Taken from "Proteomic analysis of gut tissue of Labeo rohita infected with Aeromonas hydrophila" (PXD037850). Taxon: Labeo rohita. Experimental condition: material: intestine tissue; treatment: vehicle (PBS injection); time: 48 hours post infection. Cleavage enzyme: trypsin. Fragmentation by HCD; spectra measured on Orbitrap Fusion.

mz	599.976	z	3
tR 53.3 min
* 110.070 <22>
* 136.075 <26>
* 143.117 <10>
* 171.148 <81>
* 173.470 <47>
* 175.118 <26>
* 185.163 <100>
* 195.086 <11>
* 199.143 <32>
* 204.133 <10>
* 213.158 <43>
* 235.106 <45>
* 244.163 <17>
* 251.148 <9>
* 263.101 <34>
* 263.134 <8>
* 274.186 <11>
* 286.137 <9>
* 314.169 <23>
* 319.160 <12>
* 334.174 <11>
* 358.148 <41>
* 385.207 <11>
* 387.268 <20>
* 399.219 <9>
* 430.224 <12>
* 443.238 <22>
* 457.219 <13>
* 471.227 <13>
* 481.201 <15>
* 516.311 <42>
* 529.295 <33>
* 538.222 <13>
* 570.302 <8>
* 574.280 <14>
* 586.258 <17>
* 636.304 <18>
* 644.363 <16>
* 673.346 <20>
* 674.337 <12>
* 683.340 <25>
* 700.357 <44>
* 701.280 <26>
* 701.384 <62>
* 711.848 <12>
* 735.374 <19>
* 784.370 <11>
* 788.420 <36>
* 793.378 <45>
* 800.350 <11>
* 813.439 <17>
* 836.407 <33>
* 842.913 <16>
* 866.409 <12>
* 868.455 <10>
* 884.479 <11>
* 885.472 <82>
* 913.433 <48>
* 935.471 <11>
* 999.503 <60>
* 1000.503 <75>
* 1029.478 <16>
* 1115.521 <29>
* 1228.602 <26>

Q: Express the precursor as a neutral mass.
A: 1796.906 Da, which is the difference m/z − 1.00728 multiplied by 3.

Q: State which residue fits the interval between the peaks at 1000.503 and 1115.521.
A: The two peaks differ by 115.018; this matches aspartate (D), residue mass 115.027.

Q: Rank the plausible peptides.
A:
1) IVYGHLDDPSGQEIVR (99%)

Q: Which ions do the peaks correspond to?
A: 175.118 y1 | 274.186 y2 | 387.268 y3 | 516.311 y4 | 644.363 y5 | 701.384 y6 | 788.420 y7 | 885.472 y8 | 443.238 y8 2+ | 1000.503 y9 | 1115.521 y10 | 1228.602 y11 | 683.340 y12 2+ | 711.848 y13 2+ | 793.378 y14 2+ | 842.913 y15 2+ | 213.158 b2 | 570.302 b5 | 913.433 b8 | 457.219 b8 2+ | 314.169 y5-NH3 2+ | 868.455 y8-NH3 | 674.337 y12-H2O 2+ | 784.370 y14-H2O 2+ | 185.163 a2 | 195.086 int(GH) | 251.148 int(HL) | 358.148 int(YGH) | 481.201 int(HLDD) | 110.070 immonium H | 136.075 immonium Y
Another precursor seems to contribute: DFVYVSQDPK, charge 2, m/z 599.29; its peaks: 244.163 y2 | 263.101 b2 | 574.280 y5 | 673.346 y6 | 836.407 y7 | 935.471 y8